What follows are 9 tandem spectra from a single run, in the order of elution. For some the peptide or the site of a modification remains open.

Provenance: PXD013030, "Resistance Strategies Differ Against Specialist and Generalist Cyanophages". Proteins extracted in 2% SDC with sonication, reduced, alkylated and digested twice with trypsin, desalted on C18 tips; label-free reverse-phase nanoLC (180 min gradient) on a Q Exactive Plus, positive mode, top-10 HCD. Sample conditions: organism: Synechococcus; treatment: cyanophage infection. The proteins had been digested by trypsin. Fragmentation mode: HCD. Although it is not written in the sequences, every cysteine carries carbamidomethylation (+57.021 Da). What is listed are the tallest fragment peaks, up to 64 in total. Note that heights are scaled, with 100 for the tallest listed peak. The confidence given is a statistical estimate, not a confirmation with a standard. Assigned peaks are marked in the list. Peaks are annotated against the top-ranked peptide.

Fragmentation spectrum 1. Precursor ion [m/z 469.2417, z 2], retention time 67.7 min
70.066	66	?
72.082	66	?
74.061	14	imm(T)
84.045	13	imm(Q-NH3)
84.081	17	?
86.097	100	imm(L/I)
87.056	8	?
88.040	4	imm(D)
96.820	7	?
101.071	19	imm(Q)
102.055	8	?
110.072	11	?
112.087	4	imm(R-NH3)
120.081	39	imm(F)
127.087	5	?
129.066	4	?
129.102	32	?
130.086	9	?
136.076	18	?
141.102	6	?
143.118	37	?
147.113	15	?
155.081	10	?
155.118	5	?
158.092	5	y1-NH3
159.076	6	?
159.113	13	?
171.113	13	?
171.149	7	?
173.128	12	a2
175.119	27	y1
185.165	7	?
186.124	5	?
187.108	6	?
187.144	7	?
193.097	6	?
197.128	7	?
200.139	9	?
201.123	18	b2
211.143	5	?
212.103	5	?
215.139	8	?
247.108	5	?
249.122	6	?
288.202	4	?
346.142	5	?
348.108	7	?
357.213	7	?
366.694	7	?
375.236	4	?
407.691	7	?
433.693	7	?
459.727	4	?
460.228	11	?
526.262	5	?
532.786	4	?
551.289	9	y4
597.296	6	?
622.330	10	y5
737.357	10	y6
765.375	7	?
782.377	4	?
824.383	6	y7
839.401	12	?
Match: LSDAFQTR
How sure: favoured

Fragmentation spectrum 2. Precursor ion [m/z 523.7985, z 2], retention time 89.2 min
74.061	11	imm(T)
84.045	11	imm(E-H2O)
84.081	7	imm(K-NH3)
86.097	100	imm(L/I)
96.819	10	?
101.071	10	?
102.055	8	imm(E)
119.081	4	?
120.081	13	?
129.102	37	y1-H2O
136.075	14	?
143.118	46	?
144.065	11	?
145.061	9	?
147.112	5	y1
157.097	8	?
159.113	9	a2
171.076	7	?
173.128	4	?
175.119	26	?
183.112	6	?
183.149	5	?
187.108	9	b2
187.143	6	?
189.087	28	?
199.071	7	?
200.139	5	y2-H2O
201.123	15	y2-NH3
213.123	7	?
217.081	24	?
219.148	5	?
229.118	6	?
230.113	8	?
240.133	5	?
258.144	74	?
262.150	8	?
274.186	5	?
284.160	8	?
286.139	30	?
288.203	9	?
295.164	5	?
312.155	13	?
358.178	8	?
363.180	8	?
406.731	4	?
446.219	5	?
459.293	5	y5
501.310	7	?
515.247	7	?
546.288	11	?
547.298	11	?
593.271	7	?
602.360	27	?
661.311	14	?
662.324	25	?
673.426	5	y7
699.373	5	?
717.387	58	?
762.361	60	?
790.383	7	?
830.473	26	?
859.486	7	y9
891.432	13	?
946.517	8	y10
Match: VSGETIGALAK picked at isotope +1
How sure: favoured

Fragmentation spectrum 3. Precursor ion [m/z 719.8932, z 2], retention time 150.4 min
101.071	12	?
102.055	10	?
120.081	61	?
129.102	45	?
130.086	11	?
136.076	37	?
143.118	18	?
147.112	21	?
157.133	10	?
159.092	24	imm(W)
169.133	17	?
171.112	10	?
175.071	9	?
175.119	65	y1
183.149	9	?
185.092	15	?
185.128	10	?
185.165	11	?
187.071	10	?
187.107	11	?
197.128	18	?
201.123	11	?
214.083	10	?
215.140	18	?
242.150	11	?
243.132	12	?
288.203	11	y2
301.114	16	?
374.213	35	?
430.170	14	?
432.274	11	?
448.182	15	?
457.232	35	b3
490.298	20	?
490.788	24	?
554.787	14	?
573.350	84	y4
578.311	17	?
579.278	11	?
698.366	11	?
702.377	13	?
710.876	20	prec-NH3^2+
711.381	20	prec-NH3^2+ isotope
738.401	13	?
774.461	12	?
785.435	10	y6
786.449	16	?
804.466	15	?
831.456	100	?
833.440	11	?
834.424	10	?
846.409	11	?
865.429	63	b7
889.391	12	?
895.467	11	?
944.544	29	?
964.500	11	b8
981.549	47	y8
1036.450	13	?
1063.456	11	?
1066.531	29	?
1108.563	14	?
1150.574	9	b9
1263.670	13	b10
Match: WNRPVPDVWLR picked at isotope +1
How sure: secure

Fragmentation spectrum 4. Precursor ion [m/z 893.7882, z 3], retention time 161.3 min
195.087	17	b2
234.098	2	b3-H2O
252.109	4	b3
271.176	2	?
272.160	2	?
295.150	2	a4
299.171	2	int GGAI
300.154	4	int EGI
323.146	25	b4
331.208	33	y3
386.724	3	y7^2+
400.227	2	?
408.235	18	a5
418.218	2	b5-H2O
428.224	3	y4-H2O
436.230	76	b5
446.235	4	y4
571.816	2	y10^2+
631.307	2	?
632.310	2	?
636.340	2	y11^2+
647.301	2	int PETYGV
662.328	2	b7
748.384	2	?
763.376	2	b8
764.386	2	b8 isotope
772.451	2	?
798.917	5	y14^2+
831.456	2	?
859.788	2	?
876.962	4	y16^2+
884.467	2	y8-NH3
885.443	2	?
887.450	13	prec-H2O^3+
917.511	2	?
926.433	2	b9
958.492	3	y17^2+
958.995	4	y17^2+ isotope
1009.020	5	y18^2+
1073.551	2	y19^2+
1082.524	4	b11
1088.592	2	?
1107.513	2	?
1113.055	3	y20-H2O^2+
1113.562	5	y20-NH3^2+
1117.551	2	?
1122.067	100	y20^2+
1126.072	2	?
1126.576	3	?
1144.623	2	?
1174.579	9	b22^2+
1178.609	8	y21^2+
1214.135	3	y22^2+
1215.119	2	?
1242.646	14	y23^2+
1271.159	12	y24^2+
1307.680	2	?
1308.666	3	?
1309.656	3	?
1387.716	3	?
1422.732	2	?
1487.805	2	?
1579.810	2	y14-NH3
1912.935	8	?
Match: HGGAIPETYGVPVEEIQEGIRN[Deamidated]GVR picked at isotope +1
How sure: probable

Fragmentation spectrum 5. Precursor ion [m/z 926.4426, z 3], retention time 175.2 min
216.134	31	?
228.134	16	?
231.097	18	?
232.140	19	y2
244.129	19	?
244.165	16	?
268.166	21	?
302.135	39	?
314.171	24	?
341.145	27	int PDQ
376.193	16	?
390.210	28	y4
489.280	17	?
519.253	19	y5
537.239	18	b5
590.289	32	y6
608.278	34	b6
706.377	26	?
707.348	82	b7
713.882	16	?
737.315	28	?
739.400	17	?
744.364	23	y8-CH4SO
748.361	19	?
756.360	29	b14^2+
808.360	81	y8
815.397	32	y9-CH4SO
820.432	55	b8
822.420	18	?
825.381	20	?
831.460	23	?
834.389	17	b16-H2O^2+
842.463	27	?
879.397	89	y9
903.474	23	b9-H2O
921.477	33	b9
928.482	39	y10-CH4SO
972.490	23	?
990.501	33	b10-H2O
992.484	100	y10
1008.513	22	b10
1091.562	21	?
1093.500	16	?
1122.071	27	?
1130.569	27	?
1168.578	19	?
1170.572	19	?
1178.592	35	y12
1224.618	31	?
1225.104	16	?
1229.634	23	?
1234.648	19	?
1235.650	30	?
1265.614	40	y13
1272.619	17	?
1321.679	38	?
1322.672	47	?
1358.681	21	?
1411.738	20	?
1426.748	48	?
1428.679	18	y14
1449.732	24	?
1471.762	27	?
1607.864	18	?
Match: NHADVAVLTSPDQYSSVLAAM[Oxidation]AESAGR picked at isotope +1
How sure: secure

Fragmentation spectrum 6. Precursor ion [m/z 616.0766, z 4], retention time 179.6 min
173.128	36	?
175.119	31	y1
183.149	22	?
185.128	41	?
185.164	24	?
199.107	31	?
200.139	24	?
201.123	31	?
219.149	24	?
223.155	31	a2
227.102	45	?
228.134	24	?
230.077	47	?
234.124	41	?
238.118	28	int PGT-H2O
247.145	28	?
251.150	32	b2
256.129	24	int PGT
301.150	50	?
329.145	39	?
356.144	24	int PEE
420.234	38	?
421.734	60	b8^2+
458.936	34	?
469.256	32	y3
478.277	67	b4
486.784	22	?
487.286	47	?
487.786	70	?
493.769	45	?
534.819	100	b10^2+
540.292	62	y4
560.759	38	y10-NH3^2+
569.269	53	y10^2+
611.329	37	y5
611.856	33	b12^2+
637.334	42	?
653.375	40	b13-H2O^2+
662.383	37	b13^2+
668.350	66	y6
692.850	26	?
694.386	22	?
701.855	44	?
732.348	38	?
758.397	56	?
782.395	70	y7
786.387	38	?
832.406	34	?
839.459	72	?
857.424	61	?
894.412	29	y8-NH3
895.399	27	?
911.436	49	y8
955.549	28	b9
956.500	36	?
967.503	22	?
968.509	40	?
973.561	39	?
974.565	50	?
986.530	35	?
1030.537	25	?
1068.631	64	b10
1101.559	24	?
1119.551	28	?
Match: HILNLGHGILPGTPEENGAAFFR picked at isotope +1
How sure: secure

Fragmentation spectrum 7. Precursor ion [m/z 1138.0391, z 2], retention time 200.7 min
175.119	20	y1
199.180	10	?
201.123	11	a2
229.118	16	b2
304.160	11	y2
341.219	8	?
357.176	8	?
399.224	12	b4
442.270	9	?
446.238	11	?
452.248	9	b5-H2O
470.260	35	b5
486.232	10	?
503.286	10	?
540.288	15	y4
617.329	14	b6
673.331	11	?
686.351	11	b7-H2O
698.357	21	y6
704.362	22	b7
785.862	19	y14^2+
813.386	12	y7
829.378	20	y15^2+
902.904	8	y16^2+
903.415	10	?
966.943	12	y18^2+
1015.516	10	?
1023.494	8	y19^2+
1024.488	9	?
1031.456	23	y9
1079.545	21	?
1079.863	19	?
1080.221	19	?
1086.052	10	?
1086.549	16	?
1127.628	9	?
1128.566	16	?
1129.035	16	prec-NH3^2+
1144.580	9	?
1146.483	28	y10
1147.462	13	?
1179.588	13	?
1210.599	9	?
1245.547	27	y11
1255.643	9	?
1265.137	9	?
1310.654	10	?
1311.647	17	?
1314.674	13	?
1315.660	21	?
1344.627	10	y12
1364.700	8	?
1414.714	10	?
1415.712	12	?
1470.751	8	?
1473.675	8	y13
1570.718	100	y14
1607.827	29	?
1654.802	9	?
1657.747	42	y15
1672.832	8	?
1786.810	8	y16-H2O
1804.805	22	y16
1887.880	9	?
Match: DLLGAFSPEVVDSMDSAHVER picked at isotope +1
How sure: secure

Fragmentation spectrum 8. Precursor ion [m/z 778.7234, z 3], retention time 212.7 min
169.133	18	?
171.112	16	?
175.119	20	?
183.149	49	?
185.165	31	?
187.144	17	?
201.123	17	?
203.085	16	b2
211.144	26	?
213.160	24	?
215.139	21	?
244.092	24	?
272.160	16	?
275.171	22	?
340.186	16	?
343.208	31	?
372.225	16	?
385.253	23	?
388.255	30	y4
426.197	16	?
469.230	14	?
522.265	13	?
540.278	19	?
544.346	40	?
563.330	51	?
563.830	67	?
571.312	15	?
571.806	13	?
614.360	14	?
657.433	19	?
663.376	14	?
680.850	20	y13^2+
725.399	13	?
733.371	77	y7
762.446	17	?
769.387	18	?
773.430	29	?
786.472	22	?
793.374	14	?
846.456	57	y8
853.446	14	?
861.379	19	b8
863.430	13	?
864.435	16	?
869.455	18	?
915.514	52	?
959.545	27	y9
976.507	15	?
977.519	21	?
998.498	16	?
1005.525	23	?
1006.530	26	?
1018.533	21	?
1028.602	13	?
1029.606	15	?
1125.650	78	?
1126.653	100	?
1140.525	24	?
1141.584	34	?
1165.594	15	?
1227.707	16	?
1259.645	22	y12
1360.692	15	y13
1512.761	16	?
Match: AMLEDMAVLTN[Deamidated]GQLITEDAGLK
How sure: probable

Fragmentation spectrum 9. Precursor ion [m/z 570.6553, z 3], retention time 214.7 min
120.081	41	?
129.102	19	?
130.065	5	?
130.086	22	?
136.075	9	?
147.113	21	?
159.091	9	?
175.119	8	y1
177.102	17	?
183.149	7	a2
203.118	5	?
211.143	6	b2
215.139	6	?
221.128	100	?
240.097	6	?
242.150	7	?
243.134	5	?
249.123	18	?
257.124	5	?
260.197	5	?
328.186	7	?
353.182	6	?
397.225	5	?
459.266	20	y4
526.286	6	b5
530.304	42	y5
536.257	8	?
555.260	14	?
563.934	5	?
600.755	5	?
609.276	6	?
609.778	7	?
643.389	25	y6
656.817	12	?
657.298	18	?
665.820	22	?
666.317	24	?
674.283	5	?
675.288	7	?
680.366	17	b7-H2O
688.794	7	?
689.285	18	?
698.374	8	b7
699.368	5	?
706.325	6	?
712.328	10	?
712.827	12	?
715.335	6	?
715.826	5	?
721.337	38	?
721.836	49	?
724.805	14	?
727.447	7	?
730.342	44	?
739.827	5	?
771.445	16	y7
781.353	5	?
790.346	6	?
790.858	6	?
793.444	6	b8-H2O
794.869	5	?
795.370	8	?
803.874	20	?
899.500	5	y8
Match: PITVDATLQQLAGNLR
How sure: secure